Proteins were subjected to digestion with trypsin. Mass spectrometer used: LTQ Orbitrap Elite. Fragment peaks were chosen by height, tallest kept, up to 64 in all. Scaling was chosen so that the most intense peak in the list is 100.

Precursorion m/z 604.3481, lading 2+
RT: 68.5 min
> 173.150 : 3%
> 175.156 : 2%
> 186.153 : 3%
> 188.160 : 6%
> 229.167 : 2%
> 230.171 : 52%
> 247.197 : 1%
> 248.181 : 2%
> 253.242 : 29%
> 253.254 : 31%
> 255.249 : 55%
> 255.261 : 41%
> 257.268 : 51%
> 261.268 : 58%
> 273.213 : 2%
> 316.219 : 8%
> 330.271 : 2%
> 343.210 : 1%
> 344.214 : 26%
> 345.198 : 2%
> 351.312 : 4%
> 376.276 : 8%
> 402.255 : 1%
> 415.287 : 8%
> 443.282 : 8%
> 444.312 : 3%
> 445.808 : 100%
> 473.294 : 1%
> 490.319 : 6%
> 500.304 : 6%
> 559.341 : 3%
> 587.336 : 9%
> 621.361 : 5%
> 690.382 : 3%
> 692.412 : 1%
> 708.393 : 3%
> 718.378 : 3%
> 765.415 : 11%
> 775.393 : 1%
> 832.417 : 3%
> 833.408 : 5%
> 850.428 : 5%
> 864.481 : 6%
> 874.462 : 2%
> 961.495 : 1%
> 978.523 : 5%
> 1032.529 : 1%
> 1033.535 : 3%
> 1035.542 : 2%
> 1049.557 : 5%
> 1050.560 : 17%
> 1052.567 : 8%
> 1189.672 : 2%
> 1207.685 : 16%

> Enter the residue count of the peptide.
Peptide length = 7 residues.

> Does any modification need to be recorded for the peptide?
Yes, it bears a TMT 6/10/11-plex tag on the N-terminus and a TMT 6/10/11-plex tag on K7.

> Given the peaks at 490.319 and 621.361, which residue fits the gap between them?
They sit 131.042 apart, and that matches methionine (M) (residue mass 131.040).

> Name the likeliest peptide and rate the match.
[TMT6plex]-NVGSMNK[TMT6plex] (99%)

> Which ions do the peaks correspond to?
230.171  tag ion
344.214  b1
1207.685  precursor
765.415  y5
587.336  b4
415.287  a2
316.219  a1
376.276  y1
443.282  b2
490.319  y2
500.304  b3
864.481  y6
621.361  y3
708.393  y4
718.378  b5
832.417  b6
559.341  a4
690.382  y4-H2O
473.294  y2-NH3

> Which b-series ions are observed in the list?
b1, b2, b3, b4, b5 and b6.